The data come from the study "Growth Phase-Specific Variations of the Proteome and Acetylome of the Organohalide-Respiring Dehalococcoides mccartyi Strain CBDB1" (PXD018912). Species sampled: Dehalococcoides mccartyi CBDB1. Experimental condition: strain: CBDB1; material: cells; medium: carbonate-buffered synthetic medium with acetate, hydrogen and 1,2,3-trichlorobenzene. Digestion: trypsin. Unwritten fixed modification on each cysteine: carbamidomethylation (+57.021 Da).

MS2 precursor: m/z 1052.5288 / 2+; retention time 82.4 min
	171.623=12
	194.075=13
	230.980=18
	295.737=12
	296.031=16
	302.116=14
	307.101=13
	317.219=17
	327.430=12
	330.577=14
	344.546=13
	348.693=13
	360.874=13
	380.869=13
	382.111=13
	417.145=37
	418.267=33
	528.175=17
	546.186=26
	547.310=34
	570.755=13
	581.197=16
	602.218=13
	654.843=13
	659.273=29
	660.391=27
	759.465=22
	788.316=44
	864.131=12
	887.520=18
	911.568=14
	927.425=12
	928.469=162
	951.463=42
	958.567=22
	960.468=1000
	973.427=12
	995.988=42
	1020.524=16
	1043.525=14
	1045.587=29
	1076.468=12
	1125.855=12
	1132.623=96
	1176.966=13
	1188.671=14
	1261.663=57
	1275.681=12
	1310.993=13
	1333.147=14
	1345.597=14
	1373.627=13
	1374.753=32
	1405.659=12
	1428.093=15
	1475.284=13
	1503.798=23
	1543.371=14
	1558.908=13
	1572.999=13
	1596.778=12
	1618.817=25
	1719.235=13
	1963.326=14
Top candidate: LAPGM(+15.99)DELESSAQVLETGIK
Confidence: very high
Mods: oxidation on M5
Calculated mass: 2103.0406 Da
Explained intensity: 76%
Bonds covered: 15 of 19
Source protein: ATP synthase subunit beta (atpD, Q3ZZT7)
Peak identities:
int PGM(+15.99) 302.116
y_3 317.219
int PGM(+15.99)D 417.145
y_4 418.267
int PGM(+15.99)DE 546.186
y_5 547.310
int PGM(+15.99)DEL 659.273
y_6 660.391
y_7 759.465
y_8 887.520
y_18-CH4SO^2 928.469
y_18-H2O^2 951.463
y_9 958.567
y_18^2 960.468
y_19^2 995.988
precursor-CH4SO^2 1020.524
precursor-H2O^2 1043.525
y_10 1045.587
y_11 1132.623
y_12 1261.663
b_13 1345.597
y_13 1374.753
y_14 1503.798
y_15 1618.817